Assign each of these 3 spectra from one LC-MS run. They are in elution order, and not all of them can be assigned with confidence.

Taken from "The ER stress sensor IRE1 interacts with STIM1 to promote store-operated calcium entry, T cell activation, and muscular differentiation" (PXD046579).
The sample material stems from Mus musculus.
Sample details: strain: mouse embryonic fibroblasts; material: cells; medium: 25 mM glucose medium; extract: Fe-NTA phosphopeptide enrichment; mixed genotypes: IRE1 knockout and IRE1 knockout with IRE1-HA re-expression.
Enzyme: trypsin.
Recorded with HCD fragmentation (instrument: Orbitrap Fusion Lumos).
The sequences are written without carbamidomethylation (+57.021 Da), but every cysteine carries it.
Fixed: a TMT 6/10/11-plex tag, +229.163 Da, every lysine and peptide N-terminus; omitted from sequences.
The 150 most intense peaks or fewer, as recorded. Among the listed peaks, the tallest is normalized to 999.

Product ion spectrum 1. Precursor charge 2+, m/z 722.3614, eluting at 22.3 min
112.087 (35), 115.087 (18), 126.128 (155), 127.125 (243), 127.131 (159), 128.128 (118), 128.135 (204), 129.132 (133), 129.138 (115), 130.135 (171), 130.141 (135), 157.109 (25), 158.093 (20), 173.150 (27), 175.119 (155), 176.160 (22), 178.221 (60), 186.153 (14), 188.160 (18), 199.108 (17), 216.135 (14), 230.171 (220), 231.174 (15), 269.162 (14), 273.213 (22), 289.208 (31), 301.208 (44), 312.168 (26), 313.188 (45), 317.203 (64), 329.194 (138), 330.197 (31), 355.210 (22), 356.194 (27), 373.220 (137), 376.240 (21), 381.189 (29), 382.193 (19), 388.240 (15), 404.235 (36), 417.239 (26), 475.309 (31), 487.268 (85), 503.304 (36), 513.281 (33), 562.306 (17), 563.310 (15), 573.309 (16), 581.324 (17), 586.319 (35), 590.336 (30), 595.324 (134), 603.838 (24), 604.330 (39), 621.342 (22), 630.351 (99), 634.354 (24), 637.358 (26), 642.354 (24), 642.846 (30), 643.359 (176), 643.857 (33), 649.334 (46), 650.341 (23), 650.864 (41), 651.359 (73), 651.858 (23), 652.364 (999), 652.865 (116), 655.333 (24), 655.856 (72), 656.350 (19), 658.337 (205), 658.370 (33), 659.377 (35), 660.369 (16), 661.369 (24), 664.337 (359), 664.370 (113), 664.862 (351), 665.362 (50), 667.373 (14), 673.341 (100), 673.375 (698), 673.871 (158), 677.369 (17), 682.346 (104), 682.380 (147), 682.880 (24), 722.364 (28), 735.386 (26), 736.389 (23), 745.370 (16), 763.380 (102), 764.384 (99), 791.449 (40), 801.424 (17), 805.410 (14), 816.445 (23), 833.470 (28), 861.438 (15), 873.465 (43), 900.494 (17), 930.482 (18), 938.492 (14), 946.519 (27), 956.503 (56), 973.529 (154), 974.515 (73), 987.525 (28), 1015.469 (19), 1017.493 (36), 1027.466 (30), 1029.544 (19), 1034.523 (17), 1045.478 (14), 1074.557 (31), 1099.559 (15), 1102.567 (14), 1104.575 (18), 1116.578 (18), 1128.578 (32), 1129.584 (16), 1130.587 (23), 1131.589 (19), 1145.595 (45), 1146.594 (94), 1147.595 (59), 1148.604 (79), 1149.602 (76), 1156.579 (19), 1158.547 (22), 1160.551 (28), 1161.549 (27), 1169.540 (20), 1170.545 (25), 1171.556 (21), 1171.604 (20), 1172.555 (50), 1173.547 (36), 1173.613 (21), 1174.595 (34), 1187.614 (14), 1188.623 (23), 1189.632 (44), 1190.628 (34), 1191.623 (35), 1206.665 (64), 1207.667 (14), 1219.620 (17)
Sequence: SSVSSRGT[+79.9663]PTR, probability 99%
Matched peaks:
112.087: immonium R-NH3
126.128: reporter
127.125: reporter
127.131: reporter
128.128: reporter
128.135: reporter
129.132: reporter
129.138: reporter
130.135: reporter
130.141: reporter
157.109: y1-H2O
158.093: y1-NH3
175.119: y1
230.171: cleaved tag
231.174: cleaved tag iso1
289.208: a1
317.203: b1
355.210: y3-H2O
356.194: y3-NH3
373.220: y3
376.240: a2
404.235: b2
417.239: b6 2+
475.309: a3
487.268: b8-H3PO4 2+
503.304: b3
513.281: y5-H3PO4
586.319: b10-H3PO4 2+
590.336: b4
673.375: precursor-H3PO4 2+
673.871: precursor-H3PO4 2+ iso1
677.369: b5
722.364: precursor 2+
816.445: b6-NH3
833.470: b6
873.465: b7-NH3
973.529: b8-H3PO4
1029.544: y10-H3PO4

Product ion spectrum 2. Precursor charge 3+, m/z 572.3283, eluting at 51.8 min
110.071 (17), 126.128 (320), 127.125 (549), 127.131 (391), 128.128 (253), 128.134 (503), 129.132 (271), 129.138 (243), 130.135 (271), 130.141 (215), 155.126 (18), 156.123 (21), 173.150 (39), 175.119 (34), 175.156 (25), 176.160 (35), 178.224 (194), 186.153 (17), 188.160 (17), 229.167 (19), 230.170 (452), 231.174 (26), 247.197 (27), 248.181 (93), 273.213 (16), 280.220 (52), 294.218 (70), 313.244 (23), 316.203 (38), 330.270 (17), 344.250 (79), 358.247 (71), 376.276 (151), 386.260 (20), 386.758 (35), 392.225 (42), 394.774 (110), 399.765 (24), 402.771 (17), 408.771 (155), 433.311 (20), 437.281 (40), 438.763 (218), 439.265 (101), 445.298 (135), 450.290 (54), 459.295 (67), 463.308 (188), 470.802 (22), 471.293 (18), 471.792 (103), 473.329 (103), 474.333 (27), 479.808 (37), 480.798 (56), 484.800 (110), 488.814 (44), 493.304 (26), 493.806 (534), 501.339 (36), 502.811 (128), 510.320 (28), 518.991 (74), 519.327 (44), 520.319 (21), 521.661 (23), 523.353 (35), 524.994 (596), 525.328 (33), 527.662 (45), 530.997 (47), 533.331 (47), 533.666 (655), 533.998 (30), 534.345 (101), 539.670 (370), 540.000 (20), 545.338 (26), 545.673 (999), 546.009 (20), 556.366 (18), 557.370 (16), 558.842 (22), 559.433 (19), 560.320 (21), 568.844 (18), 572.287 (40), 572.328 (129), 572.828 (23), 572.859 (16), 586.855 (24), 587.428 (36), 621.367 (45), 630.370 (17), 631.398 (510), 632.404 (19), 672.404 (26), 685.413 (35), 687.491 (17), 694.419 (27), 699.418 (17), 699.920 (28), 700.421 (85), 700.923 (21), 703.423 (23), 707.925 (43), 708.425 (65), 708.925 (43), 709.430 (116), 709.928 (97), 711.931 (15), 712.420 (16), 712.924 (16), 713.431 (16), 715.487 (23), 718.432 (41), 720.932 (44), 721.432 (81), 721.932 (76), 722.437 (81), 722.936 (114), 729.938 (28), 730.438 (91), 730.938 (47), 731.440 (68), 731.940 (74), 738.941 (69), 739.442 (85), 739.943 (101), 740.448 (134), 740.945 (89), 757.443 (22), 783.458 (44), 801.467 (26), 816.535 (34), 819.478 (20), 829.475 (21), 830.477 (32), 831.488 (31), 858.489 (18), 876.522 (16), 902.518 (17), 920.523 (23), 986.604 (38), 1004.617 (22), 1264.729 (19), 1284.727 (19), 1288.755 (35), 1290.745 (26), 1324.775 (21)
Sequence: KQTT[+79.9663]SPASK, probability 60% or KQTTS[+79.9663]PASK, probability 20% or KQT[+79.9663]TSPASK, probability 15%
The peaks do not settle the modification site.
Matched peaks (best match):
126.128: reporter
127.125: reporter
127.131: reporter
128.128: reporter
128.134: reporter
129.132: reporter
129.138: reporter
130.135: reporter
130.141: reporter
230.170: cleaved tag
231.174: cleaved tag iso1
294.218: b1 2+
316.203: y4 2+
358.247: b2 2+
376.276: y1
399.765: b3-H2O 2+
408.771: b3 2+
445.298: y2-H2O
450.290: b4-H3PO4 2+
463.308: y2
493.806: b5-H3PO4 2+
534.345: y3
539.670: precursor-H3PO4 3+
540.000: precursor-H3PO4 3+ iso1
559.433: a1
572.328: precursor 3+
587.428: b1
621.367: b8-H3PO4 2+
631.398: y4
632.404: y4 iso1
687.491: a2
700.421: y5-H2O
715.487: b2
718.432: y5
801.467: y6-H3PO4
816.535: b3
902.518: y7-H3PO4
986.604: b5-H3PO4

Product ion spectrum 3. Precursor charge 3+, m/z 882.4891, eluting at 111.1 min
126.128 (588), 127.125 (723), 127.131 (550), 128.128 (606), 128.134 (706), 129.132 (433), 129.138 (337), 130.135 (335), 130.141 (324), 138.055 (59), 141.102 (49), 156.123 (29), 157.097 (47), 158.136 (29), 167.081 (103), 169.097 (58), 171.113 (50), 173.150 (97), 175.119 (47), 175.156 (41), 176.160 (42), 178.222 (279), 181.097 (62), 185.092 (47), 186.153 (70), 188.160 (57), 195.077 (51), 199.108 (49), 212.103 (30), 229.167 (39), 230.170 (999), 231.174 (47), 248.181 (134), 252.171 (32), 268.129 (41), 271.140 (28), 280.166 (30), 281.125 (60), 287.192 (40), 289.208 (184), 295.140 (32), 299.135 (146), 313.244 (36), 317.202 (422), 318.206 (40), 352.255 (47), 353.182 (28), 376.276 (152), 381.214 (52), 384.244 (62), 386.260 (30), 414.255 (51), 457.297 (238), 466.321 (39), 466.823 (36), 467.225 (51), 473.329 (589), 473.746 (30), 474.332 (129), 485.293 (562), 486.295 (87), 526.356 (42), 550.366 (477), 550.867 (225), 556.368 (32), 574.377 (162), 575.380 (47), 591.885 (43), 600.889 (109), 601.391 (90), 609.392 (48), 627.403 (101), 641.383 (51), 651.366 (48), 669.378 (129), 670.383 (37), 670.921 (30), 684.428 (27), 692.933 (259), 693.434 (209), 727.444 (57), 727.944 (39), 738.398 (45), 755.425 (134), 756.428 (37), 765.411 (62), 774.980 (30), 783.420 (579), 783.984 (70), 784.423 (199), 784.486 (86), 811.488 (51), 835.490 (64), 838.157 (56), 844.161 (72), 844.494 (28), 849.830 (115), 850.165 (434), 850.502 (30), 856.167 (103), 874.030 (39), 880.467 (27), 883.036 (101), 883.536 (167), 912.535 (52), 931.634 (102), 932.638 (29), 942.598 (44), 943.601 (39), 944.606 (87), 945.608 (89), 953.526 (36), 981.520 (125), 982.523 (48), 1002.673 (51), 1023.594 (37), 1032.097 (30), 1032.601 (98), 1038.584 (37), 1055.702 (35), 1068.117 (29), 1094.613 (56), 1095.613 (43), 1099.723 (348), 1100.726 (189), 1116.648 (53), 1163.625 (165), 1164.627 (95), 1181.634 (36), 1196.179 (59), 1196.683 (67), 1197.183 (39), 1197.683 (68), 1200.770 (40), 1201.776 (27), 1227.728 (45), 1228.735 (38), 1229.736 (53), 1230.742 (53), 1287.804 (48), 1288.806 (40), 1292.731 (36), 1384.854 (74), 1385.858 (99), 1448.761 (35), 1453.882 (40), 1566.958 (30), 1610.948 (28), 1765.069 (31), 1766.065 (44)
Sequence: SPAPSNPTLS[+79.9663]PSTPAKTPK, probability 99%
Matched peaks:
126.128: reporter
127.125: reporter
127.131: reporter
128.128: reporter
128.134: reporter
129.132: reporter
129.138: reporter
130.135: reporter
130.141: reporter
141.102: PA-CO internal
157.097: PS-CO internal
167.081: PS-H2O internal
169.097: PA internal
171.113: PT-CO internal
181.097: PT-H2O internal
185.092: PS internal
199.108: PT internal
212.103: NP internal
230.170: cleaved tag
231.174: cleaved tag iso1
281.125: PSN-H2O internal
289.208: a1
299.135: PSN internal
317.202: b1
318.206: b1 iso1
353.182: PAPS internal
376.276: y1
386.260: a2
414.255: b2
457.297: a3
466.321: y4 2+
466.823: y4 2+ iso1
467.225: PAPSN internal
473.329: y2
474.332: y2 iso1
485.293: b3
486.295: b3 iso1
526.356: PAK internal
550.366: y6 2+
550.867: y6 2+ iso1
556.368: y3-H2O
574.377: y3
575.380: y3 iso1
591.885: y7-H2O 2+
600.889: y7 2+
601.391: y7 2+ iso1
627.403: TPAK internal
641.383: a5
651.366: b5-H2O
669.378: b5
670.383: b5 iso1
692.933: y9 2+
693.434: y9 2+ iso1
727.444: y10-H3PO4 2+
727.944: y10-H3PO4 2+ iso1
755.425: a6
756.428: a6 iso1
765.411: b6-H2O
783.420: b6
783.984: y11-H3PO4 2+
784.423: b6 iso1
784.486: y11-H3PO4 2+ iso1
811.488: PSTPAK internal
849.830: precursor-H3PO4 3+
880.467: b7
931.634: y4
932.638: y4 iso1
953.526: a8
981.520: b8
982.523: b8 iso1
1002.673: y5
1032.097: y16-H3PO4 2+
1094.613: b9
1095.613: b9 iso1
1099.723: y6
1100.726: y6 iso1
1163.625: b10-H3PO4
1164.627: b10-H3PO4 iso1
1200.770: y7
1201.776: y7 iso1
1287.804: y8
1288.806: y8 iso1
1384.854: y9
1385.858: y9 iso1
1448.761: b13-H3PO4
1453.882: y10-H3PO4
1566.958: y11-H3PO4
1765.069: y13-H3PO4
1766.065: y13-H3PO4 iso1